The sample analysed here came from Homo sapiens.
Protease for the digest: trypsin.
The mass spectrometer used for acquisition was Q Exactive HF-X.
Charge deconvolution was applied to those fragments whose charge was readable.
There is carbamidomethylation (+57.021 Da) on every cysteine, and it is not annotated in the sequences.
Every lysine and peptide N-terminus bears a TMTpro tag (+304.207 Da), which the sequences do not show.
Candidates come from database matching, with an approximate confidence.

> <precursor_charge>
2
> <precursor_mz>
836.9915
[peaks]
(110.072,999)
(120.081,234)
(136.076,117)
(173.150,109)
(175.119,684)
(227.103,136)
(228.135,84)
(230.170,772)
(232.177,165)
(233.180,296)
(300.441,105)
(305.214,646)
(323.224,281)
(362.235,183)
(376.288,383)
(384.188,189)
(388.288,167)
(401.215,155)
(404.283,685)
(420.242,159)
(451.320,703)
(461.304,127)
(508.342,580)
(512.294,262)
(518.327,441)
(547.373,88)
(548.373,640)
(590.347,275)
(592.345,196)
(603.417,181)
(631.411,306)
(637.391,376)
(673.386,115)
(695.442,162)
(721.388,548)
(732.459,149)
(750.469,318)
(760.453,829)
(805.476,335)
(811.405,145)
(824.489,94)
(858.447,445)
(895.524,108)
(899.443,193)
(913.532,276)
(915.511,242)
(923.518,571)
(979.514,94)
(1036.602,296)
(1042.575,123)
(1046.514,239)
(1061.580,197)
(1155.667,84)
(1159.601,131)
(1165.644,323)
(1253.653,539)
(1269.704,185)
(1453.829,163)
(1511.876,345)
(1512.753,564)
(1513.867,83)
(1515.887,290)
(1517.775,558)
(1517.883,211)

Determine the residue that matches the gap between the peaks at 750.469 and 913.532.
The gap amounts to 163.063; the matching residue is tyrosine (Y) at residue mass 163.063.

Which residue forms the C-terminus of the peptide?
K, that is, lysine.

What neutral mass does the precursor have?
1671.968 Da, calculated as (m/z − 1.00728) × 2.

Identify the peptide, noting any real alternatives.
- VNLEYLEGK: high

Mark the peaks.
- y1, 451.320
- y2, 508.342
- y3, 637.391
- y4, 750.469
- y5, 913.532
- y6, 1042.575
- y7, 1155.667
- y8, 1269.704
- b1, 404.283
- b2, 518.327
- b3, 631.411
- b4, 760.453
- b5, 923.518
- b6, 1036.602
- b7, 1165.644
- y4-H2O, 732.459
- y5-H2O, 895.524
- a1, 376.288
- a3, 603.417
- immonium Y, 136.076
- intact tag, 305.214

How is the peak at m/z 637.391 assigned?
The annotation at m/z 637.391 is y3, which stands for the last 3 residues (EGK), charge 1+.